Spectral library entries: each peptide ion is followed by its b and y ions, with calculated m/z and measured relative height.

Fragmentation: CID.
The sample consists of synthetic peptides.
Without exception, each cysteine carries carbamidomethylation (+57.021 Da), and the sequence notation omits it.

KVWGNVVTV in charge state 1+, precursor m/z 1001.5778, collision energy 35
414.25 = 3 [b3]; 417.27 = 1 [y4]; 471.27 = 4 [b4]; 531.31 = 1 [y5]; 585.31 = 5 [b5]; 588.34 = 1 [y6]; 684.38 = 45 [b6]; 774.41 = 20 [y7]; 783.45 = 100 [b7]; 873.48 = 6 [y8]
884.50 = 57 [b8]

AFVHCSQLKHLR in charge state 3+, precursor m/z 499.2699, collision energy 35
175.12 = 2 [y1]; 213.13 = 3 [y3++]; 219.11 = 19 [b2]; 228.12 = 8 [b4++]; 277.18 = 1 [y4++]; 288.20 = 3 [y2]; 308.14 = 1 [b5++]; 318.18 = 3 [b3]; 333.72 = 1 [y5++]; 425.26 = 17 [y3]
441.27 = 4 [y7++]; 455.24 = 6 [b4]; 472.23 = 1 [b8++]; 521.28 = 35 [y8++]; 536.27 = 1 [b9++]; 553.36 = 6 [y4]; 589.81 = 100 [y9++]; 604.80 = 1 [b10++]; 615.27 = 2 [b5]; 639.35 = 85 [y10++]
661.35 = 3 [b11++]; 666.44 = 3 [y5]; 702.30 = 1 [b6]; 712.88 = 4 [y11++]; 794.50 = 1 [y6]; 830.36 = 2 [b7]; 881.53 = 2 [y7]; 943.45 = 5 [b8]; 1041.56 = 2 [y8]; 1071.54 = 1 [b9]

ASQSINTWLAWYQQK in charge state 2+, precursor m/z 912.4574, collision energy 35
275.17 = 2 [y2]; 287.14 = 3 [b3]; 374.17 = 9 [b4]; 403.23 = 29 [y3]; 487.25 = 13 [b5]; 566.29 = 85 [y4]; 601.29 = 18 [b6]; 612.31 = 3 [y9++]; 669.34 = 6 [y10++]; 702.34 = 11 [b7]
725.88 = 41 [y11++]; 752.37 = 100 [y5]; 769.39 = 32 [y12++]; 823.41 = 97 [y6]; 833.42 = 32 [y13++]; 876.94 = 71 [y14++]; 888.42 = 61 [b8]; 936.49 = 84 [y7]; 1001.51 = 23 [b9]; 1072.54 = 24 [b10]
1122.57 = 50 [y8]; 1223.62 = 32 [y9]; 1258.62 = 33 [b11]; 1337.66 = 64 [y10]; 1421.68 = 20 [b12]; 1450.75 = 29 [y11]; 1537.78 = 10 [y12]; 1549.74 = 17 [b13]; 1677.80 = 22 [b14]

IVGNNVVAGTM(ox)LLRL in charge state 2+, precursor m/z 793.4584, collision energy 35
270.18 = 1 [b3]; 288.20 = 20 [y2]; 384.22 = 2 [b4]; 401.29 = 7 [y3]; 410.24 = 1 [y7++]; 495.29 = 1 [y9++]; 498.27 = 5 [b5]; 514.37 = 8 [y4]; 597.34 = 20 [b6]; 658.87 = 1 [y12++]
661.41 = 13 [y5]; 687.38 = 12 [y13++]; 696.40 = 20 [b7]; 727.91 = 46 [b14++]; 736.92 = 7 [y14++]; 762.45 = 12 [y6]; 767.44 = 15 [b8]; 819.48 = 60 [y7]; 824.46 = 1 [b9]; 890.51 = 100 [y8]
925.51 = 7 [b10]; 989.58 = 96 [y9]; 1072.55 = 4 [b11]; 1088.65 = 16 [y10]; 1185.63 = 6 [b12]; 1202.69 = 9 [y11]; 1298.71 = 18 [b13]; 1316.74 = 2 [y12]; 1373.76 = 12 [y13]; 1454.81 = 1 [b14]
1472.83 = 1 [y14]

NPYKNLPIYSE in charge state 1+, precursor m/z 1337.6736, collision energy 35
375.17 = 2 [b3]; 398.16 = 1 [y3]; 503.26 = 9 [b4]; 511.24 = 1 [y4]; 608.29 = 29 [y5]; 617.30 = 11 [b5]; 721.38 = 11 [y6]; 730.39 = 100 [b6]; 827.44 = 5 [b7]; 835.42 = 7 [y7]
940.53 = 30 [b8]; 963.51 = 99 [y8]; 1103.59 = 63 [b9]; 1126.58 = 67 [y9]; 1190.62 = 52 [b10]; 1223.63 = 43 [y10]

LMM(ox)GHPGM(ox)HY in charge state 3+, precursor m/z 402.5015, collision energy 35
160.07 = 1 [y2++]; 182.08 = 3 [y1]; 245.13 = 6 [b2]; 262.10 = 1 [y4++]; 293.63 = 3 [b5++]; 310.63 = 20 [y5++]; 319.14 = 1 [y2]; 342.15 = 4 [b6++]; 370.66 = 1 [b7++]; 379.16 = 2 [y6++]
392.17 = 1 [b3]; 407.67 = 2 [y7++]; 444.18 = 1 [b8++]; 449.19 = 18 [b4]; 466.18 = 1 [y3]; 481.19 = 100 [y8++]; 512.71 = 6 [b9++]; 523.20 = 1 [y4]; 546.71 = 61 [y9++]; 586.25 = 5 [b5]
620.25 = 8 [y5]; 683.30 = 1 [b6]; 740.32 = 1 [b7]; 757.31 = 1 [y6]; 814.33 = 1 [y7]; 887.36 = 1 [b8]; 961.37 = 1 [y8]

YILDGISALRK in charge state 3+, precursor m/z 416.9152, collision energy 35
147.11 = 1 [y1]; 208.65 = 1 [y3++]; 244.17 = 1 [y4++]; 277.15 = 18 [b2]; 287.69 = 1 [y5++]; 303.21 = 1 [y2]; 344.23 = 1 [y6++]; 372.74 = 5 [y7++]; 390.24 = 1 [b3]; 430.25 = 4 [y8++]
486.80 = 100 [y9++]; 487.34 = 58 [y4]; 505.27 = 1 [b4]; 543.34 = 10 [y10++]; 551.82 = 1 [b10++]; 562.29 = 1 [b5]; 574.37 = 1 [y5]; 675.37 = 1 [b6]; 687.45 = 1 [y6]; 744.47 = 1 [y7]
762.40 = 1 [b7]; 859.50 = 1 [y8]; 972.58 = 1 [y9]

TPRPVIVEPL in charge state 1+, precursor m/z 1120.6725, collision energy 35
355.21 = 2 [b3]; 358.20 = 1 [y3]; 452.26 = 1 [b4]; 551.33 = 2 [b5]; 570.35 = 1 [y5]; 664.41 = 4 [b6]; 669.42 = 1 [y6]; 763.48 = 7 [b7]; 766.47 = 2 [y7]; 892.53 = 100 [b8]
922.57 = 32 [y8]; 989.58 = 34 [b9]; 1019.62 = 9 [y9]

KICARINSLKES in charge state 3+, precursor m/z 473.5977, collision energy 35
182.10 = 1 [y3++]; 235.09 = 5 [y2]; 237.13 = 1 [b4++]; 242.19 = 4 [b2]; 282.16 = 1 [y5++]; 315.18 = 1 [b5++]; 339.18 = 1 [y6++]; 363.19 = 7 [y3]; 395.72 = 2 [y7++]; 402.22 = 2 [b3]
472.26 = 1 [b8++]; 476.27 = 1 [y4]; 509.29 = 9 [y9++]; 528.80 = 56 [b9++]; 563.30 = 3 [y5]; 589.30 = 100 [y10++]; 592.85 = 84 [b10++]; 629.36 = 1 [b5]; 645.85 = 80 [y11++]; 657.37 = 21 [b11++]
677.35 = 2 [y6]; 742.44 = 1 [b6]; 790.43 = 1 [y7]; 856.48 = 1 [b7]; 943.51 = 5 [b8]; 946.53 = 1 [y8]; 1017.57 = 1 [y9]; 1056.60 = 6 [b9]

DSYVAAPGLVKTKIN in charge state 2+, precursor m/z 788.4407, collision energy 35
246.14 = 1 [y2]; 366.13 = 7 [b3]; 374.24 = 3 [y3]; 408.27 = 1 [y7++]; 436.78 = 1 [y8++]; 465.20 = 7 [b4]; 475.29 = 5 [y4]; 520.83 = 4 [y10++]; 536.24 = 11 [b5]; 551.30 = 1 [b11++]
601.82 = 1 [b12++]; 603.38 = 9 [y5]; 605.88 = 7 [y12++]; 607.27 = 19 [b6]; 665.87 = 3 [b13++]; 687.41 = 3 [y13++]; 702.45 = 7 [y6]; 704.33 = 2 [b7]; 722.41 = 34 [b14++]; 730.93 = 9 [y14++]
761.35 = 1 [b8]; 815.53 = 2 [y7]; 872.56 = 4 [y8]; 874.43 = 5 [b9]; 969.61 = 100 [y9]; 973.50 = 8 [b10]; 1040.65 = 23 [y10]; 1101.59 = 1 [b11]; 1111.68 = 22 [y11]; 1202.64 = 6 [b12]
1210.75 = 2 [y12]; 1330.74 = 8 [b13]; 1373.82 = 1 [y13]; 1443.82 = 1 [b14]; 1460.85 = 1 [y14]